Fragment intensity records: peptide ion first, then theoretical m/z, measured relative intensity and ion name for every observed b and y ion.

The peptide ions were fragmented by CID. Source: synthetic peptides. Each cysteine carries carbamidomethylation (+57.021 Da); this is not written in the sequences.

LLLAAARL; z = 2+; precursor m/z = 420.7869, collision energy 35
132.102 2 = y1
227.175 52 = b2
288.203 4 = y2
307.703 14 = y6^2
340.259 23 = b3
355.240 21 = b7^2
359.240 16 = y3
364.245 6 = y7^2
411.297 30 = b4
430.277 27 = y4
482.334 10 = b5
501.314 35 = y5
553.371 3 = b6
614.398 100 = y6
709.472 9 = b7
727.482 2 = y7

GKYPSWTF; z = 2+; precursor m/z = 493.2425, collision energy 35
166.086 46 = y1
186.124 44 = b2
267.134 49 = y2
349.187 44 = b3
360.179 2 = b6^2
410.703 41 = b7^2
446.240 28 = b4
453.213 14 = y3
464.732 50 = y7^2
533.272 12 = b5
540.245 14 = y4
637.298 80 = y5
719.351 56 = b6
800.361 100 = y6
820.399 92 = b7

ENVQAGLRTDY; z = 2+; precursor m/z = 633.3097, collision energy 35
182.081 4 = y1
244.093 5 = b2
297.108 19 = y2
343.161 5 = b3
362.685 2 = y6^2
398.156 12 = y3
434.735 4 = b8^2
462.233 9 = y8^2
471.220 7 = b4
485.259 5 = b9^2
511.767 11 = y9^2
542.257 100 = b5
554.257 68 = y4
568.788 4 = y10^2
599.278 8 = b6
667.341 13 = y5
712.362 13 = b7
724.362 63 = y6
795.400 65 = y7
868.464 22 = b8
923.458 26 = y8
969.511 11 = b9
1022.527 12 = y9
1084.538 12 = b10

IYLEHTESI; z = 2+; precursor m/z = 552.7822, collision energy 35
219.134 23 = y2
277.155 38 = b2
390.239 7 = b3
414.709 2 = y7^2
443.719 3 = b7^2
449.224 4 = y4
487.235 24 = b8^2
496.240 7 = y8^2
519.281 2 = b4
586.283 7 = y5
656.340 5 = b5
715.326 17 = y6
757.388 4 = b6
828.410 100 = y7
886.430 41 = b7
973.463 25 = b8
991.473 13 = y8

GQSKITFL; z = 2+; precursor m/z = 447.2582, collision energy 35
132.102 11 = y1
186.087 34 = b2
273.119 6 = b3
279.170 34 = y2
380.218 9 = y3
381.711 40 = b7^2
401.214 6 = b4
418.747 4 = y7^2
493.302 6 = y4
514.298 13 = b5
615.346 34 = b6
621.397 13 = y5
708.429 100 = y6
762.414 68 = b7

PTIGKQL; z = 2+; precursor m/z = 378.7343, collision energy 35
132.102 4 = y1
199.108 47 = b2
260.160 10 = y2
279.684 1 = y5^2
312.192 7 = b3
313.187 11 = b6^2
369.213 38 = b4
388.255 3 = y3
445.277 43 = y4
497.308 37 = b5
558.361 100 = y5
625.367 9 = b6
659.409 34 = y6

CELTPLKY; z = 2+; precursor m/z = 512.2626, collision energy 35
182.081 32 = y1
290.081 41 = b2
310.176 38 = y2
311.184 4 = y5^2
403.165 45 = b3
421.726 31 = b7^2
423.260 6 = y3
432.247 1 = y7^2
504.212 100 = b4
520.313 66 = y4
601.265 4 = b5
621.361 49 = y5
714.349 52 = b6
734.445 59 = y6
842.444 44 = b7
863.487 2 = y7

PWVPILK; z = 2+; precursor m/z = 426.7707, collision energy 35
147.113 15 = y1
260.197 14 = y2
284.139 71 = b2
285.205 12 = y5^2
373.281 4 = y3
378.244 4 = y6^2
383.208 47 = b3
470.334 47 = y4
480.261 3 = b4
569.402 100 = y5
593.345 11 = b5
706.429 29 = b6
755.481 47 = y6